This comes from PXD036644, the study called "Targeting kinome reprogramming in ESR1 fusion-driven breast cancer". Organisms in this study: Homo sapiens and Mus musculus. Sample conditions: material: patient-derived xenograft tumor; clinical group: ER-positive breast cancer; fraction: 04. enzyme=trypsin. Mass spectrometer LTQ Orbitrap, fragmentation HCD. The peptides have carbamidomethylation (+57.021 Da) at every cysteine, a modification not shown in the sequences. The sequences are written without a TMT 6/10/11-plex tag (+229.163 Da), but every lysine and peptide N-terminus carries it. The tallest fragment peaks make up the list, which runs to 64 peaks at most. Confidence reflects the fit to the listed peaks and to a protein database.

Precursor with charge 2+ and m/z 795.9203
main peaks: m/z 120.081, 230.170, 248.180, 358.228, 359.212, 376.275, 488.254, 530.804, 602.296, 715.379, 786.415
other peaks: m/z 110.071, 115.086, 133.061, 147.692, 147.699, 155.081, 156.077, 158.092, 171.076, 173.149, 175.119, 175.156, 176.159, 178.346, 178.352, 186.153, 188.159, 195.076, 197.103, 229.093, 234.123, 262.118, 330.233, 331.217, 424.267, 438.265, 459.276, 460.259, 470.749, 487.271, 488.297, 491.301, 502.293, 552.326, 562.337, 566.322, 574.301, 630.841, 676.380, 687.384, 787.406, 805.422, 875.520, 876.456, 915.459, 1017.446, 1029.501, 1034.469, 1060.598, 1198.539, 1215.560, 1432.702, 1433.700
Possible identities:
1. EENLAENADK (high, 99%)
Modifications: only the fixed ones
Elemental formula: C61[13C]8H113N15[15N]2O25
Monoisotopic mass: 1589.8303 Da
Precursor error: -2.6 ppm
Bonds covered: 9 of 9
Precursor neutral mass: 1589.826 Da
Peptide ends: one end was not made by the enzyme
Ion assignments:
376.275 y1
491.301 y2
562.337 y3
676.380 y4
805.422 y5
876.456 y6
359.212 b1
488.254 b2
602.296 b3
715.379 b4
786.415 b5
915.459 b6
1029.501 b7
1215.560 b9
1198.539 b9-NH3
331.217 a1
460.259 a2
574.301 a3
687.384 a4
787.406 precursor-NH3²⁺
230.170 whole tag